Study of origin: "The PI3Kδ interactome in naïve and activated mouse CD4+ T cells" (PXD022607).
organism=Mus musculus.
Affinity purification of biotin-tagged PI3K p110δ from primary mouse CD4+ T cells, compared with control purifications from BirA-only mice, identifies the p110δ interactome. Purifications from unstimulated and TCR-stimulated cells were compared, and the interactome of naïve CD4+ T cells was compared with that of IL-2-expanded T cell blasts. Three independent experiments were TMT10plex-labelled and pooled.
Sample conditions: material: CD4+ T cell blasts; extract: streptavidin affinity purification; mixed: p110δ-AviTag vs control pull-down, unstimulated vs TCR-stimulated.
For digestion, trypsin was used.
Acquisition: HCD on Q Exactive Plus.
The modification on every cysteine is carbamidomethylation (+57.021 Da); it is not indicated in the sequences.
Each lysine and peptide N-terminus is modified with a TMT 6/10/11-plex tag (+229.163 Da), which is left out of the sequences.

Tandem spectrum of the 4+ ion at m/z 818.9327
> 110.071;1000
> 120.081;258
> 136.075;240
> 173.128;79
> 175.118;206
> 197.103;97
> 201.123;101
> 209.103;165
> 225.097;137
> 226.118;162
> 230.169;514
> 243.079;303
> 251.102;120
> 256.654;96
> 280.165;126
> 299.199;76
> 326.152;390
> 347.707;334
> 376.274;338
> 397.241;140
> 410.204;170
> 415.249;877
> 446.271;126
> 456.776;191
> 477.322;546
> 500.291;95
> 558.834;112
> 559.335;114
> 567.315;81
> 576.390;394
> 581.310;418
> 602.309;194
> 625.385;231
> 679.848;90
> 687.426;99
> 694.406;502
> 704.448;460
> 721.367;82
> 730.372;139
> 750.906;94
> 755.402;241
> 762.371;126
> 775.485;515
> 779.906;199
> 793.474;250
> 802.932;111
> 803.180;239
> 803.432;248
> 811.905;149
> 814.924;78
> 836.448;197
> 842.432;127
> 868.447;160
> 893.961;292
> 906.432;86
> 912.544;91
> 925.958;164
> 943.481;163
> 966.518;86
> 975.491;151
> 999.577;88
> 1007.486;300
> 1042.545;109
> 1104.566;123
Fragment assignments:
Imm-H	110.071
Imm-F	120.081
Imm-Y	136.075
internal-TV-CO	173.128
internal-SH-CO	197.103
internal-TV	201.123
internal-HA	209.103
internal-SH	225.097
intact tag	230.169
y1	376.274
y6^2+	456.776
y2	477.322
y7^2+	500.291
internal-NKS	559.335
y3	576.390
b6^2+	581.310
y4-NH3	687.426
y4	704.448
b9^2+	762.371
y5	775.485
precursor-CH4SO^4+	802.932
precursor-CH4SO^4+ isotope	803.180
precursor-CH4SO^4+ 2nd isotope	803.432
b10^2+	811.905
b11^2+	868.447
y6	912.544
b12^2+	925.958
y7	999.577
b13^2+	1007.486
Candidate: EENKSDM(+15.99)NTVLN(+0.98)YIFSHAQVTK
Est. probability: 0.50
Not ruled out: EENKSDM(+15.99)NTVLNYIFSHAQVTK isolated at M+1 - 0.45
From protein: Acetyl-CoA carboxylase 1 (Acaca, Q5SWU9) | Observed mass: 3271.702 Da